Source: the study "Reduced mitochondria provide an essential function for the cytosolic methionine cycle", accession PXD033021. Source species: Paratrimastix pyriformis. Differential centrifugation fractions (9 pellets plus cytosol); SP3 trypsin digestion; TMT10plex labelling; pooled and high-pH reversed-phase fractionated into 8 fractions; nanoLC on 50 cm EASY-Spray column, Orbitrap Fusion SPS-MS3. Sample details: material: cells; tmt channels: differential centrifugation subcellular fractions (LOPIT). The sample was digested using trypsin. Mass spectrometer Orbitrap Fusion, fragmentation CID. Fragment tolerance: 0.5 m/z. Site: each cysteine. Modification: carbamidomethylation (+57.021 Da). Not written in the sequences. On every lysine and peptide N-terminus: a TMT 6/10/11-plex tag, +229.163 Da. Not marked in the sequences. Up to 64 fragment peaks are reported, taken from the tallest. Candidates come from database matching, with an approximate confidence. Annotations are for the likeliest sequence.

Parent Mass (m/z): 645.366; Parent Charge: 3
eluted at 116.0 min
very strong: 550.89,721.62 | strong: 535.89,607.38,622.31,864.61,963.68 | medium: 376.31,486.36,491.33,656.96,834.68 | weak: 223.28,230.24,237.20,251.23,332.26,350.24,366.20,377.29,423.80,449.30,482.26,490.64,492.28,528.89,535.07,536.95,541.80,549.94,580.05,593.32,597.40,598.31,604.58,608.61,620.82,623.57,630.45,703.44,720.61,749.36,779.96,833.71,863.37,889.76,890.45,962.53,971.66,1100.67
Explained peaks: 376.31 y1+, 491.33 y2+, 622.31 y3+, 721.62 y4+, 834.68 y5+, 971.66 y6+, 486.36 y6++, 535.89 y7++, 593.32 y8++, 864.61 b6+, 963.68 b7+, 550.89 b8++, 607.38 b9++, 656.96 b10++, 541.80 b8-H2O++, 598.31 b9-H2O++, 492.28 y2+ isotope
Top hit: FGTITDVHIVMDK, 99%
Explained intensity: 86%
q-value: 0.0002
Protein: Nucleolin S homeolog (PAPYR_8034, A0ABQ8UBH7)
Taxon: Paratrimastix pyriformis
Neutral mass: 1933.076 Da